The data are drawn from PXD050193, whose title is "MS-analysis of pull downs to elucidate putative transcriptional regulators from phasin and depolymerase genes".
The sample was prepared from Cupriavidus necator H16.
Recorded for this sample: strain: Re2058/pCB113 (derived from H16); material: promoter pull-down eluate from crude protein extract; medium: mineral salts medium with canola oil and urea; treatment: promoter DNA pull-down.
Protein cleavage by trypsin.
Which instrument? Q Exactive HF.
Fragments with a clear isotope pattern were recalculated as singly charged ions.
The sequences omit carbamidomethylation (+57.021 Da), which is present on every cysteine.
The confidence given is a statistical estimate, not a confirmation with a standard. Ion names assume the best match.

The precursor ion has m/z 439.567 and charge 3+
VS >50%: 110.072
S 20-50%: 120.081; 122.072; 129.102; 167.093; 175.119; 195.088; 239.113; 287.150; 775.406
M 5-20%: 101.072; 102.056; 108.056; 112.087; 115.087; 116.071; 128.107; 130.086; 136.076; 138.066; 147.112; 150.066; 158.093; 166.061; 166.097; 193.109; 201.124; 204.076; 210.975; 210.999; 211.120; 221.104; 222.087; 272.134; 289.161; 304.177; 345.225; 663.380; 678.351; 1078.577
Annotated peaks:
102.056,immonium E
110.072,immonium H
112.087,immonium R-NH3
120.081,immonium F
158.093,y1-NH3
175.119,y1
211.120,a2
221.104,b2-H2O
239.113,b2
272.134,y2-NH3
289.161,y2
304.177,FR internal
678.351,y5
775.406,y6
1078.577,y8
Ranked matches:
1) THFRPEFLNR	confident, 99%
Monoisotopic mass: 1315.6786 Da
From protein: Chaperone protein ClpB (clpB1, Q0K9H5)
Protein positions: 749-758
Observed mass: 1315.679 Da